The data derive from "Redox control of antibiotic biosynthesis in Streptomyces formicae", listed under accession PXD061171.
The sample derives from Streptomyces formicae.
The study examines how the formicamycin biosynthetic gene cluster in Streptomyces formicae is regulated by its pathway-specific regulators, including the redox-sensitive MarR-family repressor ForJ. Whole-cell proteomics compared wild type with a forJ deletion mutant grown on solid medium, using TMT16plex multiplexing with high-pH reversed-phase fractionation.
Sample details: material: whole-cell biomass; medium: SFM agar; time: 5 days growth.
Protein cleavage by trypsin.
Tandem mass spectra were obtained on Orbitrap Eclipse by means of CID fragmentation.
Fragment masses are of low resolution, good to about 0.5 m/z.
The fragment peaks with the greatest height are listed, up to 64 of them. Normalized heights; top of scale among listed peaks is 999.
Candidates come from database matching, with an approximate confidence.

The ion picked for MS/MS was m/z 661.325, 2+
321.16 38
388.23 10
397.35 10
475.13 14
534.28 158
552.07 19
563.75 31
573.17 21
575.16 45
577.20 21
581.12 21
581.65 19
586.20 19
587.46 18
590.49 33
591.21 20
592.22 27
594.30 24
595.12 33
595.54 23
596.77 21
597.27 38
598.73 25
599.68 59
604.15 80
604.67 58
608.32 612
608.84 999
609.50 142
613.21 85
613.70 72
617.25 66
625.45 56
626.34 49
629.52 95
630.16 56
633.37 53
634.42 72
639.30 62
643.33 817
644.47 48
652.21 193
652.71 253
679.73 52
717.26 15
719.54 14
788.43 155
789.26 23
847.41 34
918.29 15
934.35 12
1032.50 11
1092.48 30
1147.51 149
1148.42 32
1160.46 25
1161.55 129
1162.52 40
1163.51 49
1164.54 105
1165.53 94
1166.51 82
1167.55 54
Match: (+304.21)-GGDANQANDR, probability 90%
PTMs: a TMTpro tag on the N-terminus | Elemental formula: C45[13C]7H85N17[15N]2O21 | Cleavages seen: 4 of 9 | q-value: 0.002 | Organism: Streptomyces formicae | Observed mass: 1320.635 Da
Marked peaks:
b3	534.28
a4	577.20
parent-H2O²⁺	652.21
y7	788.43
y7 isotope	789.26
b6	847.41
b8	1032.50
b9	1147.51
b9 isotope	1148.42